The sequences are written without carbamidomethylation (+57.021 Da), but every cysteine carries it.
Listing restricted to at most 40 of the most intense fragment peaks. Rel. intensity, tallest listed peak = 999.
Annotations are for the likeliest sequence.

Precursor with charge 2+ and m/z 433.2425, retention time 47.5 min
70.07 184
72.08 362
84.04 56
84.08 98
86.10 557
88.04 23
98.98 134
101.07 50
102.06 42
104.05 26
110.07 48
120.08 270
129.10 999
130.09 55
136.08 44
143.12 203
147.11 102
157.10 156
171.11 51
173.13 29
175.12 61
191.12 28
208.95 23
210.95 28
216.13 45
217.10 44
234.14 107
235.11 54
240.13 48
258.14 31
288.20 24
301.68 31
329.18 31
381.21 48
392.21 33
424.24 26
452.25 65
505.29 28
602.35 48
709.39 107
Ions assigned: 147.11 is y1 +K; 234.14 is y2 +S; 381.21 is y3 +F; 452.25 is y4 +A; 709.39 is y7 +GSL; 157.10 is b2 +GV; 130.09 is y1-NH3; 216.13 is y2-H2O; 129.10 is a2; 424.24 is precursor-H2O++; 217.10 is int FS-H2O; 235.11 is int FS; 240.13 is int GSL-H2O; 258.14 is int GSL; 329.18 is int GSLA; 72.08 is imm. V; 84.08 is imm. K-NH3; 86.10 is imm. L/I; 120.08 is imm. F
Candidate: GVGSLAFSK
Estimated confidence: almost certain
Competing matches: none in contention
Modified residues: none
Molecular formula: C39H64N10O12
Taxon: Dicentrarchus labrax
Precursor neutral mass: 864.470 Da

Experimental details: Origin (species): Dicentrarchus labrax. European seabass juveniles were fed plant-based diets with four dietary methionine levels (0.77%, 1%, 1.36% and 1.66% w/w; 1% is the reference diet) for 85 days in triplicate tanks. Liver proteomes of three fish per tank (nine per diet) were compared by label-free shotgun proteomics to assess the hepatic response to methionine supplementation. Digestion protease: trypsin. Instrument = Q Exactive.